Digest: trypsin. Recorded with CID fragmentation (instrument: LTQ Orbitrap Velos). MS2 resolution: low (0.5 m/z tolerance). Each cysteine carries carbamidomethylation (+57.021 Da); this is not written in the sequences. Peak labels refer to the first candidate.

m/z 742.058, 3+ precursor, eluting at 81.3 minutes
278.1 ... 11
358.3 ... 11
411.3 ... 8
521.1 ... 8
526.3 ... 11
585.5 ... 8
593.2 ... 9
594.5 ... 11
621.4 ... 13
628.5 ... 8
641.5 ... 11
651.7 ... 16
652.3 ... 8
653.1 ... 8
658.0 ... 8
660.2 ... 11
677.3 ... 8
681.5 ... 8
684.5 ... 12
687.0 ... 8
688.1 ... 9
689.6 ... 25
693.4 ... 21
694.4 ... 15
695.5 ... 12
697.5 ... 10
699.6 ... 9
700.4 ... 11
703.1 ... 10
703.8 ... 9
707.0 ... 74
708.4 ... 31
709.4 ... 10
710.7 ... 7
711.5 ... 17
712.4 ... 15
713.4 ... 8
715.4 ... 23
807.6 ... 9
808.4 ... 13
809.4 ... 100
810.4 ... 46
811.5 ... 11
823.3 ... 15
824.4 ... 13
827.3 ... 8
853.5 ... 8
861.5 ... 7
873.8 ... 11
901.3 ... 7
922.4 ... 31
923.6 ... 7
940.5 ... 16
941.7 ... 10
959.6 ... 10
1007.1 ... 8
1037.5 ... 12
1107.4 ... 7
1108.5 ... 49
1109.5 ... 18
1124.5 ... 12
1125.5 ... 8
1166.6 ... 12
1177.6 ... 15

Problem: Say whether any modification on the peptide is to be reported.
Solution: Yes, this peptide has a heavy SILAC label on K8 and a heavy SILAC label on R19.

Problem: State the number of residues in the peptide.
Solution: 19 residues long.

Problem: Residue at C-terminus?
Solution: Arginine, written R.

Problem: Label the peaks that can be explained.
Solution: {"411.3": "y3 +ILR(+10)", "526.3": "y4 +D", "641.5": "y5 +D", "809.4": "y7 +PA", "922.4": "y8 +L", "1037.5": "y9 +D", "1166.6": "y10 +E", "873.8": "y15^2+", "628.5": "y16^3+ +H", "823.3": "b7", "959.6": "b8 +K(+8)", "594.5": "b10^2+ +VE", "651.7": "b11^2+ +D", "708.4": "b12^2+ +L", "677.3": "b6-H2O", "585.5": "b10-H2O^2+", "699.6": "b12-H2O^2+", "810.4": "y7 iso1"}

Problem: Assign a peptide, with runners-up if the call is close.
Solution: LVEHSEQK(+8)VEDLPADDILR(+10) (almost certain)

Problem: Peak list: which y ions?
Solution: y3, y4, y5, y7, y8, y9, y10, y15 and y16.

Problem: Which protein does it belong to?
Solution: Dysferlin (DYSF, O75923), residues 564 to 582.

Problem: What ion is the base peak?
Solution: Ion: y7. m/z: 809.4. Corresponds to the last 7 residues (PADDILR), charge 1+.